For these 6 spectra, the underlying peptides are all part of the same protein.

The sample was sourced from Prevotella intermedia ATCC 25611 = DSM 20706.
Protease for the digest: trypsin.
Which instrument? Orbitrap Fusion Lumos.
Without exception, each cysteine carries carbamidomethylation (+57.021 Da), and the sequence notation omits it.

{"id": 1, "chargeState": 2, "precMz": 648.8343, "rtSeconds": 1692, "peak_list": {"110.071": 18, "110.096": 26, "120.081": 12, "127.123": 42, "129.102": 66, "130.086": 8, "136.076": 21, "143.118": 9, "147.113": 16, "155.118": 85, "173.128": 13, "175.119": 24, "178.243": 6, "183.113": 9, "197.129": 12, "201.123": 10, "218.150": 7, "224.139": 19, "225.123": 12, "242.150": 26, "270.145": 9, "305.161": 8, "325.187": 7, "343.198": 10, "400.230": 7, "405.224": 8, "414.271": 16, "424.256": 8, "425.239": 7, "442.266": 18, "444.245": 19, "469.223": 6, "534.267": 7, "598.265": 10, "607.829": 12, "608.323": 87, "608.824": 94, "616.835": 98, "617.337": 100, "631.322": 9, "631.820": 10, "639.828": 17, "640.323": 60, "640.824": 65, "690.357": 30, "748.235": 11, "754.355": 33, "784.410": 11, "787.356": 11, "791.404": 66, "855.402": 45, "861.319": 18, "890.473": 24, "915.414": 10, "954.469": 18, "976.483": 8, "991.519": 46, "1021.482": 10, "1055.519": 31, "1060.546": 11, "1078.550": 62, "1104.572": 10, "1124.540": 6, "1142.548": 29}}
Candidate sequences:
- [Delta:H(2)C(2)]-KSTVTGVEM[Oxidation]FR (0.90)
Peak labels: Imm-F (120.081); a1 (127.123); b1 (155.118); y1 (175.119); b2-H2O (224.139); b2-NH3 (225.123); b2 (242.150); y2-NH3 (305.161); b3-H2O (325.187); b3 (343.198); y3-CH4SO (405.224); a4 (414.271); b4-H2O (424.256); b4-NH3 (425.239); b4 (442.266); y3 (469.223); y4-CH4SO (534.267); y4 (598.265); precursor-CH4SO++ (616.835); precursor-CH4SO++ 13C (617.337); precursor-H2O++ (639.828); precursor-NH3++ (640.323); precursor-NH3++ 13C (640.824); y6-CH4SO (690.357); y6 (754.355); y7-CH4SO (791.404); y7 (855.402); y8-CH4SO (890.473); y8 (954.469); y9-CH4SO (991.519); y9 (1055.519); y10-CH4SO (1078.550); y10-H2O (1124.540); y10 (1142.548)

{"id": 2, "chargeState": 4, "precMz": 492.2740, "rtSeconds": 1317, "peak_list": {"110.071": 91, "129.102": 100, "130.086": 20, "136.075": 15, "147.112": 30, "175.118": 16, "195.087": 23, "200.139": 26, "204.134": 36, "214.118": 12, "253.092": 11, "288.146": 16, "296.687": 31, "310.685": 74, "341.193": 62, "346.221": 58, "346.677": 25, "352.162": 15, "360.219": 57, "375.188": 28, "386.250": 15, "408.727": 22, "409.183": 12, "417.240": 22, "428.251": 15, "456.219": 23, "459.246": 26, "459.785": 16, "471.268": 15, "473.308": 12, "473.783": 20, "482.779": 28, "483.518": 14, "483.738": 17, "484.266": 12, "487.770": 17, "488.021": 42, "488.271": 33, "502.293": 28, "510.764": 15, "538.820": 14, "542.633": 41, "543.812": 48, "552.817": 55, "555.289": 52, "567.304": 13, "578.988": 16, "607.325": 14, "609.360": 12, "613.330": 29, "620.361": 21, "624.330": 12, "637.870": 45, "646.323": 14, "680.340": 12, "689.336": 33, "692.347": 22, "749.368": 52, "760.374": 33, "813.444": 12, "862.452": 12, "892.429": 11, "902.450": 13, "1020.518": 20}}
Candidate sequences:
- RTKPHVNIGTIGHVDHGK (0.99)
Peak labels: Imm-H (110.071); y1-H2O (129.102); y1-NH3 (130.086); y1 (147.112); internal-GH (195.087); y2 (204.134); internal-VN (214.118); internal-DH (253.092); b5++ (310.685); y3 (341.193); y6++ (346.677); internal-HVD (352.162); b6++ (360.219); y7++ (375.188); b3 (386.250); b7-NH3++ (408.727); internal-GHVD (409.183); b7++ (417.240); y4 (456.219); b13+++ (471.268); b8++ (473.783); precursor-H2O++++ (487.770); precursor-NH3++++ (488.021); precursor-NH3++++ 13C (488.271); b9++ (502.293); y10++ (510.764); b15+++ (542.633); b10-H2O++ (543.812); b10++ (552.817); y5 (555.289); y11++ (567.304); b17+++ (607.325); b11++ (609.360); b5 (620.361); y12++ (624.330); b12++ (637.870); y6 (692.347); y7 (749.368); b15++ (813.444); y8 (862.452); y10 (1020.518)

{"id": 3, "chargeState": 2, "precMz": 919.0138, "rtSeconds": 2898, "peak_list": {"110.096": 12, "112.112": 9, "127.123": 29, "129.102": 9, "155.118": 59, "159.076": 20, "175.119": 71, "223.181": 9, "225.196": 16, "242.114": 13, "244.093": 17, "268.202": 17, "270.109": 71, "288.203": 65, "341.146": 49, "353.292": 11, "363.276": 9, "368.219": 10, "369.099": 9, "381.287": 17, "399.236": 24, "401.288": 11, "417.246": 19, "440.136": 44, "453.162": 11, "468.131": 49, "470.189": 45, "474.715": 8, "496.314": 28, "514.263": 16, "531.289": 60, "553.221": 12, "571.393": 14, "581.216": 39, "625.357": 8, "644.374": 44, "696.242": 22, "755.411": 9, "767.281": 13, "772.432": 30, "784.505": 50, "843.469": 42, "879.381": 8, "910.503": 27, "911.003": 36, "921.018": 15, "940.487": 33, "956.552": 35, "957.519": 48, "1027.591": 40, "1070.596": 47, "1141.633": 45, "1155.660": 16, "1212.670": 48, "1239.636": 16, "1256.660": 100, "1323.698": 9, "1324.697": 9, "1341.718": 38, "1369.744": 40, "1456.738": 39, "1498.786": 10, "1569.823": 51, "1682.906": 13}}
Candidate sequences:
- [Delta:H(2)C(2)]-KLLDEGQAGDNVGLLLR (0.90)
Peak labels: a1 (127.123); b1 (155.118); y1 (175.119); internal-AGD (244.093); b2 (268.202); y2 (288.203); a3 (353.292); b3-H2O (363.276); b3 (381.287); y3 (401.288); b4 (496.314); y5 (571.393); b5 (625.357); y7 (784.505); precursor-NH3++ (910.503); precursor-NH3++ 13C (911.003); y9 (956.552); y10 (1027.591); y12 (1212.670); y13-H2O (1323.698); y13-NH3 (1324.697); y13 (1341.718); y14 (1456.738); y15 (1569.823); y16 (1682.906)

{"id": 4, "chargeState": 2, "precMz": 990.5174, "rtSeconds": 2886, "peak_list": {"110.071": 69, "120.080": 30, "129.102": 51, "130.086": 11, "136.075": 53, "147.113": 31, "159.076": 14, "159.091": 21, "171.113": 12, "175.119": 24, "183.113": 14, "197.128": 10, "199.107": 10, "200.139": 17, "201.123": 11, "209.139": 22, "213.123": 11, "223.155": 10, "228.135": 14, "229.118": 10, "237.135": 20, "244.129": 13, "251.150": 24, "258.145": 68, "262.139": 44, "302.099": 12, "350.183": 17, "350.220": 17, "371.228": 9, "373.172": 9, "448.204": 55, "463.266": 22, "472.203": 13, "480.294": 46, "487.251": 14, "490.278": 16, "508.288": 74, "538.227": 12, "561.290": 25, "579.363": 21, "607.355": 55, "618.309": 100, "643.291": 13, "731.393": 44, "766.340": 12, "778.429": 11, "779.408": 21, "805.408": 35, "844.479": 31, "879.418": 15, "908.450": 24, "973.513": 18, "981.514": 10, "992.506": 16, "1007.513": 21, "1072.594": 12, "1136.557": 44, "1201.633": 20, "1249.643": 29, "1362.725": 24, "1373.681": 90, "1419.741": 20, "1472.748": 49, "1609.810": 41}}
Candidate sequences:
- TGVIHVGDEVELLGLGEDK (0.99)
Peak labels: Imm-H (110.071); y1-H2O (129.102); y1-NH3 (130.086); y1 (147.113); b2 (159.076); internal-LG (171.113); internal-EV-CO (201.123); internal-HV-CO (209.139); internal-IH-CO (223.155); internal-GLG (228.135); internal-EV (229.118); internal-HV (237.135); y2-H2O (244.129); internal-IH (251.150); b3 (258.145); y2 (262.139); internal-GDE (302.099); internal-VIH (350.220); b4 (371.228); y3-H2O (373.172); y4 (448.204); a5 (480.294); b5-H2O (490.278); b5 (508.288); y5 (561.290); a6 (579.363); b6 (607.355); y6 (618.309); y7 (731.393); b8 (779.408); y15++ (805.408); y8 (844.479); b9 (908.450); y9 (973.513); precursor-H2O++ (981.514); b10 (1007.513); y10 (1072.594); b11 (1136.557); y11 (1201.633); b12 (1249.643); b13 (1362.725); y13 (1373.681); b14 (1419.741); y14 (1472.748); y15 (1609.810)

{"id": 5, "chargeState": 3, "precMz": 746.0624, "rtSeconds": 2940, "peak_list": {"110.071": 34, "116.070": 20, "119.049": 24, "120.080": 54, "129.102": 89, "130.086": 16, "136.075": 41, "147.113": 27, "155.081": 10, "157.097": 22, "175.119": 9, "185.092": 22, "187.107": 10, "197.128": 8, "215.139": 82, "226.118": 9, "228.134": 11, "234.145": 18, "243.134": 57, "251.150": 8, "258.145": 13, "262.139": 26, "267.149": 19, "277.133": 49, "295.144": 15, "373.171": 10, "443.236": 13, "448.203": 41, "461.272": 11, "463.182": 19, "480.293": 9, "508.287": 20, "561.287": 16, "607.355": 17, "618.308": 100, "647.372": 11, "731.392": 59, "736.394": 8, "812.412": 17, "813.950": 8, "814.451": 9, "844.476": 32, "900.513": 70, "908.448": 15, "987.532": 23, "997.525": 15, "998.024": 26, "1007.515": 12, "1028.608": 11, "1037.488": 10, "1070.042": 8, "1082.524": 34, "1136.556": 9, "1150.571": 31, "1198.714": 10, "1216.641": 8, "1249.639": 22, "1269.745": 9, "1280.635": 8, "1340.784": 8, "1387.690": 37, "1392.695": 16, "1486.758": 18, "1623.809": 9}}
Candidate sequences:
- IETGVIHVGDEVE[Methyl]LLGLGEDK (0.90)
Peak labels: Imm-H (110.071); y1-H2O (129.102); y1-NH3 (130.086); y1 (147.113); internal-GV (157.097); a2 (215.139); internal-GLG (228.134); b2 (243.134); internal-IH (251.150); internal-TGV (258.145); y2 (262.139); y3-H2O (373.171); y4 (448.203); y5 (561.287); y6 (618.308); y7 (731.392); y15++ (812.412); y8 (844.476); y9 (987.532); y19++ (997.525); y19++ 13C (998.024); b11 (1150.571); b12 (1249.639); y13 (1387.690); b13 (1392.695); y14 (1486.758); y15 (1623.809)

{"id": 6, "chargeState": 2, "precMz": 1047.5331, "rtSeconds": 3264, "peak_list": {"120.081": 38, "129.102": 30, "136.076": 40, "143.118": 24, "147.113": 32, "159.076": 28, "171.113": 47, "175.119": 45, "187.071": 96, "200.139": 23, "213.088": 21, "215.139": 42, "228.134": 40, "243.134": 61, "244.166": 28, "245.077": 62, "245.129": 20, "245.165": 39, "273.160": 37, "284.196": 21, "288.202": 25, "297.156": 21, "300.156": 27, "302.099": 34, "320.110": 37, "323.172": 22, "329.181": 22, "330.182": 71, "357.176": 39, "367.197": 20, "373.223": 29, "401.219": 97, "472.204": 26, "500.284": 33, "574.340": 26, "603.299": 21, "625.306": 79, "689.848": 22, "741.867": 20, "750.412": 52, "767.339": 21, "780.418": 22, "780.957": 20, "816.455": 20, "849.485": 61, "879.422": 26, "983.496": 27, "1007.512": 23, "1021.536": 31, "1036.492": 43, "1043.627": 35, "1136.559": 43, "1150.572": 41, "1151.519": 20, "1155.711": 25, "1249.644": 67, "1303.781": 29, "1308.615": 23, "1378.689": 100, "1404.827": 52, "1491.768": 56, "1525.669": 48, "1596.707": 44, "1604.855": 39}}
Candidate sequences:
- IETGVIHVGDEVELLGLGED (0.99)
Peak labels: a2 (215.139); internal-GLG (228.134); b2 (243.134); y2-H2O (245.077); internal-LLG (284.196); internal-LGE (300.156); y3-H2O (302.099); y3 (320.110); internal-GLGE (357.176); y5-H2O (472.204); y6 (603.299); b13++ (689.848); b7 (750.412); b8 (849.485); b10 (1021.536); b11 (1150.572); b12 (1249.644); b13 (1378.689); b14 (1491.768); b15 (1604.855)

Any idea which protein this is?
Elongation factor Tu (tuf, A0A2G9IHV0).

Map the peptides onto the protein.
RTKPHVNIGTIGHVDHGK (8-25), IETGVIHVGDEVELLGLGED (233-252), IETGVIHVGDEVELLGLGEDK (233-253), TGVIHVGDEVELLGLGEDK (235-253), KSTVTGVEMFR (254-264), KLLDEGQAGDNVGLLLR (265-281).

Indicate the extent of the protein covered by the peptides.
67 of 396 residues; coverage 17%.